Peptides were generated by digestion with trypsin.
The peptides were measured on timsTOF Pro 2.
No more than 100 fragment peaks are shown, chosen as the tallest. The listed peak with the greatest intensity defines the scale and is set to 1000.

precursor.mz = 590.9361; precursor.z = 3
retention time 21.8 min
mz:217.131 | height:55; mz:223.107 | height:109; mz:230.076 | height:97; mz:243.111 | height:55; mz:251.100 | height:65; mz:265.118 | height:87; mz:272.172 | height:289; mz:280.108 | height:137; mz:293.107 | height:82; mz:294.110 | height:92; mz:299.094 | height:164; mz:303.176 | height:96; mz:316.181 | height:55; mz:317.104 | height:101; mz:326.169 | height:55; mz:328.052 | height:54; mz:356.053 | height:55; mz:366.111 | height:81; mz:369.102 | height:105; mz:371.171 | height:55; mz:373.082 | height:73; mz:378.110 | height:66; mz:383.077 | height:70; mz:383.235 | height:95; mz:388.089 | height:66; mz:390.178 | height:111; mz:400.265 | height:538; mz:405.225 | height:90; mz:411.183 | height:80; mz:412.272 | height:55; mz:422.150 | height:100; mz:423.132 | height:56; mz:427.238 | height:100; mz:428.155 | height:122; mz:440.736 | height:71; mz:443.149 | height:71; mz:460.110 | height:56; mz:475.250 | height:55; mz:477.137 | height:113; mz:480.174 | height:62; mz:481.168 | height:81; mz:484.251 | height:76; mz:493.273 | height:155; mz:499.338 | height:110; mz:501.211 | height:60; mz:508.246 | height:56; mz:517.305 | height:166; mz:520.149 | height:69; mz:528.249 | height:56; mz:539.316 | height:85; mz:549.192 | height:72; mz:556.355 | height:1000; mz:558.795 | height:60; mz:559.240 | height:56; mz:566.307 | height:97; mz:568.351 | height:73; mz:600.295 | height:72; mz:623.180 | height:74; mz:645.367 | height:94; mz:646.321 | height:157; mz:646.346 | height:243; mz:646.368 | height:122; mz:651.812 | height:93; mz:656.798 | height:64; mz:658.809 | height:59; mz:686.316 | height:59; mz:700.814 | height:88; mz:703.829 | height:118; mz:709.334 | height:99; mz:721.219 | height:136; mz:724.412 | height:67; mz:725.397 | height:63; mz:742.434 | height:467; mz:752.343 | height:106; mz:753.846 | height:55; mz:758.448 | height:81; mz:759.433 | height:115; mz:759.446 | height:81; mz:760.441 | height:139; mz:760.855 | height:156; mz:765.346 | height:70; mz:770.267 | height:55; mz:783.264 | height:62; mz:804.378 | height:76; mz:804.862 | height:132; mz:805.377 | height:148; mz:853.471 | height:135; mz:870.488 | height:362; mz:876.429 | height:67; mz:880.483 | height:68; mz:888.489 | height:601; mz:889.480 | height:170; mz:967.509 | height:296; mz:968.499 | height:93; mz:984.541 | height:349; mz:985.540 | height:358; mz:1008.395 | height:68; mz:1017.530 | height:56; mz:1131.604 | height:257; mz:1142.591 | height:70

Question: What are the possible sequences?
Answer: YSNDC[+57.0215]FNQWGVKPR
Estimated confidence: very high, 99%

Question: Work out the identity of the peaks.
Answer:
- 556.355: y5
- 400.265: y3
- 742.434: y6
- 870.488: y7
- 985.540: y8 isotope
- 984.541: y8
- 967.509: y8-NH3
- 272.172: y2
- 1131.604: y9
- 646.321: y10²⁺
- 760.855: y12²⁺
- 853.471: y7-NH3
- 703.829: y11²⁺
- 477.137: internal SNDC[+57.0215]
- 390.178: internal FNQ
- 499.338: y4
- 223.107: a2
- 752.343: y12-NH3²⁺
- 422.150: internal C[+57.0215]FN
- 427.238: y7-NH3²⁺
- 230.076: internal ND
- 566.307: y9²⁺
- 383.235: y3-NH3
- 804.378: y13²⁺
- 484.251: y8-NH3²⁺
- 623.180: b5-NH3
- 251.100: b2
- 725.397: y6-NH3
- 480.174: b4
- 423.132: internal DC[+57.0215]F